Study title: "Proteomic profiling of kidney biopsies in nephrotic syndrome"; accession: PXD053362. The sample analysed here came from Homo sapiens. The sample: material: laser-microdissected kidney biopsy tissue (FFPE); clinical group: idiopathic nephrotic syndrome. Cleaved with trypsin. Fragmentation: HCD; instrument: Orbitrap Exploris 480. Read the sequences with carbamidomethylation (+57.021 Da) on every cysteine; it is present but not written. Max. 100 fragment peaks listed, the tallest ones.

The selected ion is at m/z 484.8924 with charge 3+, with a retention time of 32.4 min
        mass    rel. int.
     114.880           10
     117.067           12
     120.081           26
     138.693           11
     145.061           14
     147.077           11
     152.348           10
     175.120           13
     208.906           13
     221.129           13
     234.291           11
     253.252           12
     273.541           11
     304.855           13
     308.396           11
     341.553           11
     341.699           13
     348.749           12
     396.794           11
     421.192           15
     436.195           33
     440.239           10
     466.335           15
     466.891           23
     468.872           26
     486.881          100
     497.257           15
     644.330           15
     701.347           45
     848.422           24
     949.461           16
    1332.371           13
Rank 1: GSSSGQTFGFGQHR
Match probability: 99%
Molecular formula: C61H89N21O21
Precursor mass error: +0.8 ppm
Share of listed intensity explained: 32%
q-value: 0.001
Protein: Filaggrin-2 (FLG2, Q5D862)
Peptide ends: one end was not made by the enzyme
Stretches of unproven order: G1-S2, S3-Q6, Q12-H13
Marked peaks: {"701.347": "y6", "120.081": "immonium F", "848.422": "y7", "949.461": "y8", "644.330": "y5", "497.257": "y4", "145.061": "b2", "175.120": "y1", "117.067": "a2", "440.239": "y3"}